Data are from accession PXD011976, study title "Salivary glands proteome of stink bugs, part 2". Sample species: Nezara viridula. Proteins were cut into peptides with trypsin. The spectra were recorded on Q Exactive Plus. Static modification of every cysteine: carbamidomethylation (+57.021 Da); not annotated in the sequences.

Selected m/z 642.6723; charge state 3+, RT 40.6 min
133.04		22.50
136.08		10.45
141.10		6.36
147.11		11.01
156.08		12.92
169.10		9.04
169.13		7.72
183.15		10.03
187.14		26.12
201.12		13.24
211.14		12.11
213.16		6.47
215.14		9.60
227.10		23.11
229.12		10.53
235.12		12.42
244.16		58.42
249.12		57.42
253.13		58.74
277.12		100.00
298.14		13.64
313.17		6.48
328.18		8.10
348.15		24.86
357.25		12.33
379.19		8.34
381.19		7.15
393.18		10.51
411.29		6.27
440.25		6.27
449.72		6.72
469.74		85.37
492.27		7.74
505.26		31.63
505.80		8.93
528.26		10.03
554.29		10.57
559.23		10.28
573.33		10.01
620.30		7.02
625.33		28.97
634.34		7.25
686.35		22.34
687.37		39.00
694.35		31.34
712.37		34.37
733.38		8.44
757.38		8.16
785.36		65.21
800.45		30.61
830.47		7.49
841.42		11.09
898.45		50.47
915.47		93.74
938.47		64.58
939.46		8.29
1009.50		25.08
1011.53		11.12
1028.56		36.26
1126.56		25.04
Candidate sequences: {"KDPVGGACILDLNTDLPK": 0.99}
Mods: only the fixed ones
Calculated mass: 1924.9928 Da
Error: +1.2 ppm
Share of listed intensity explained: 40%
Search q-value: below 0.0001
From protein: Uncharacterized protein (NEZAVI_LOCUS12840, A0A9P0HKR0)
Protein positions: 24-41
Protein's organism: Nezara viridula
Marked peaks: 133.04 [imm(C(cam))], 147.11 [y1], 227.10 [b2-17], 244.16 [y2], 313.17 [b7(2+)], 357.25 [y3], 393.18 [b8(2+)], 440.25 [b4], 449.72 [b9(2+)], 554.29 [b6], 573.33 [y5], 625.33 [b7], 687.37 [y6], 785.36 [b8], 800.45 [y7], 898.45 [b9], 915.47 [y8], 1011.53 [b10], 1028.56 [y9], 1126.56 [b11]